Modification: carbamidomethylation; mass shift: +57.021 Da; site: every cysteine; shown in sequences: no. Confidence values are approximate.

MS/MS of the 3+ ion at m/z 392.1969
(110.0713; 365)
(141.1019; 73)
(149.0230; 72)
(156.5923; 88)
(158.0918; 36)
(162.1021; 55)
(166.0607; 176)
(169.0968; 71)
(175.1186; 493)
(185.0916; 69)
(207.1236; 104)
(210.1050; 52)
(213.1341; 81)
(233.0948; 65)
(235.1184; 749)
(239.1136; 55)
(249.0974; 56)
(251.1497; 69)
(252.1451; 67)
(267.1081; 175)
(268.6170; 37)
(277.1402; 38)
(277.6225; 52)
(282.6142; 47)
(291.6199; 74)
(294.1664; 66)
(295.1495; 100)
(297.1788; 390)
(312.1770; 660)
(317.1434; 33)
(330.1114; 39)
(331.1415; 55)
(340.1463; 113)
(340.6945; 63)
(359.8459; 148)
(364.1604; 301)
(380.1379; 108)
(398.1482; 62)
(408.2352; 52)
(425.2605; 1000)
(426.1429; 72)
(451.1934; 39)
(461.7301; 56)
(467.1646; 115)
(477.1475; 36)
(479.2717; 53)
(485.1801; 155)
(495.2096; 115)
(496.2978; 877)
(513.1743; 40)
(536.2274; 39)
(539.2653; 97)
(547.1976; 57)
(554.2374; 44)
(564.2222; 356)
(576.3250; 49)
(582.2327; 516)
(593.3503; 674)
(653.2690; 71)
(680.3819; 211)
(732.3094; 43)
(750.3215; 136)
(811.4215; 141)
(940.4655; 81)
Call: PHEMSPALHR
Conf.: very strong, 99%
Alternative assignments: none
Modified residues: none | Elemental formula: C50H79N17O14S | Theoretical neutral mass: 1173.5713 Da | Intensity explained: 88% | Backbone bonds with an ion: 9 of 9 | From protein: GTP-binding protein Rhes (RASD2, Q96D21) | Residues: 193-202 | Stretches of unproven order: none
Fragment matches: 110.0713 = imm H, 141.1019 = int PA-CO, 156.5923 = y2^2, 158.0918 = y1-NH3, 169.0968 = int PA, 175.1186 = y1, 185.0916 = int SP, 207.1236 = a2, 213.1341 = y3^2, 235.1184 = b2, 239.1136 = int HE-CO, 249.0974 = int HE-H2O, 251.1497 = int LH, 267.1081 = int HE, 282.6142 = b5-H2O^2, 291.6199 = b5^2, 294.1664 = y2-H2O, 295.1495 = y2-NH3, 297.1788 = y5^2, 312.1770 = y2, 331.1415 = b6-H2O^2, 340.1463 = b6^2, 340.6945 = y6^2, 359.8459 = y9^3, 364.1604 = b3, 380.1379 = int HEM-H2O, 398.1482 = int HEM, 408.2352 = y3-NH3, 425.2605 = y3, 461.7301 = y8-H2O^2, 479.2717 = y4-NH3, 485.1801 = int HEMS, 496.2978 = y4, 539.2653 = y9^2, 554.2374 = a5, 564.2222 = b5-H2O, 576.3250 = y5-NH3, 582.2327 = b5, 593.3503 = y5, 680.3819 = y6, 732.3094 = b7-H2O, 750.3215 = b7, 811.4215 = y7, 940.4655 = y8

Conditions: Organism(s): Homo sapiens. Precursor fragmentation: HCD.